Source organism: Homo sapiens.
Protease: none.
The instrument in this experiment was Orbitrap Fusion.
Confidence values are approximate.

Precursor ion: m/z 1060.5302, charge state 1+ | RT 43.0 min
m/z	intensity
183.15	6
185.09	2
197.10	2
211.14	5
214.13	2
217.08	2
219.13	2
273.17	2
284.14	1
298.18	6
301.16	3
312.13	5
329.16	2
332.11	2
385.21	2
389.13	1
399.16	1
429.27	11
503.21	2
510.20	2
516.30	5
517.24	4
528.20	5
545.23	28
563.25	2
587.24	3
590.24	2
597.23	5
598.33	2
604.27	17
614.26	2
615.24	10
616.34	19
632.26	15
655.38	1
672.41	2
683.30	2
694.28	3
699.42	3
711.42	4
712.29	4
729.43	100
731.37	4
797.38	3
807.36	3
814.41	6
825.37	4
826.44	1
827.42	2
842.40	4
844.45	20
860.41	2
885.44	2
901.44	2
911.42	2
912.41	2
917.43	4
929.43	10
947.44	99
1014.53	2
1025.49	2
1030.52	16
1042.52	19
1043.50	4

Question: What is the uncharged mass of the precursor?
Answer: 1059.523 Da, found by subtracting 1.00728 from the m/z and multiplying the difference by 1.

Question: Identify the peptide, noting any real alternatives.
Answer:
* SEDGRSPISI (prob. 0.99)

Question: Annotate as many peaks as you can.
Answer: y7 at 729.43, b5 at 545.23, y8 at 844.45, precursor-H2O at 1042.52, a6 at 604.27, b6 at 632.26, y4 at 429.27, b9 at 929.43, b6-NH3 at 615.24, a8 at 814.41, PI-CO internal at 183.15, SPI internal at 298.18, PI internal at 211.14, y5 at 516.30, b5-NH3 at 528.20, b7-NH3 at 712.29, b8-NH3 at 825.37, a5 at 517.24, b8 at 842.40, precursor-NH3 at 1043.50, y7-H2O at 711.42, GRS internal at 301.16, b9-H2O at 911.42, b9-NH3 at 912.41, b2 at 217.08, b6-H2O at 614.26, y6 at 672.41, b3 at 332.11, GR internal at 214.13, a9 at 901.44, SPIS internal at 385.21, y2 at 219.13, y8-NH3 at 827.42, SP internal at 185.09, DGR internal at 329.16, b4 at 389.13, y6-NH3 at 655.38, y8-H2O at 826.44

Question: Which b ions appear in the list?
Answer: b2, b3, b4, b5, b6, b8 and b9.